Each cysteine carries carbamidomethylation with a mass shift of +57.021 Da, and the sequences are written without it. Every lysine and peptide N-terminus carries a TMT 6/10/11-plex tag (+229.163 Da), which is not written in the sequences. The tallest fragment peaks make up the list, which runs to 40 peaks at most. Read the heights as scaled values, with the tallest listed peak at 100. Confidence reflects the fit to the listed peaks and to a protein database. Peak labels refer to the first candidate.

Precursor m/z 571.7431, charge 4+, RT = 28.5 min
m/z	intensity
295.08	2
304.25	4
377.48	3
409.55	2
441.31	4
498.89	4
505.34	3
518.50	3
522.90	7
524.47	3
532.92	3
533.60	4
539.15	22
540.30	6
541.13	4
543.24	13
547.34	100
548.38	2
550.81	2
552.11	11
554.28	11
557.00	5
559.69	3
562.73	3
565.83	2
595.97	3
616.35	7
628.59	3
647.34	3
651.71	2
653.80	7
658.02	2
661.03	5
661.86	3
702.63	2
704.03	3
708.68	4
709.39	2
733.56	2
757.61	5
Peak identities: y2 +ER = 304.25; y8++ = 554.28; b4 = 616.35; p-H3PO4++++ = 547.34
Proposed sequence: DSLAHQDT(+79.97)CENDREER
Certainty: almost certain
Other candidates: none close
PTMs: phosphorylation on T8; Calculated monoisotopic mass: 2282.9426 Da; Explained intensity: 44%; Bonds covered: 3 of 15; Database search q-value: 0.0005; Organism: Mus musculus; Measured neutral mass: 2282.943 Da; Residues whose order the peaks leave open: D1-A4, H5-T8, C9-E14, E15-R16

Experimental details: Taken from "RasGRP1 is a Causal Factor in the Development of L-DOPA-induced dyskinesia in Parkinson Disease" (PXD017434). The biological material was derived from Mus musculus. Conditions of this sample: material: striatum; treatment: L-DOPA; extract: phosphopeptide enrichment (Fe-NTA). The enzyme used for digestion was trypsin. Data were collected with CID fragmentation on Orbitrap Fusion. Low-resolution MS/MS; allow 0.5 m/z on fragment masses.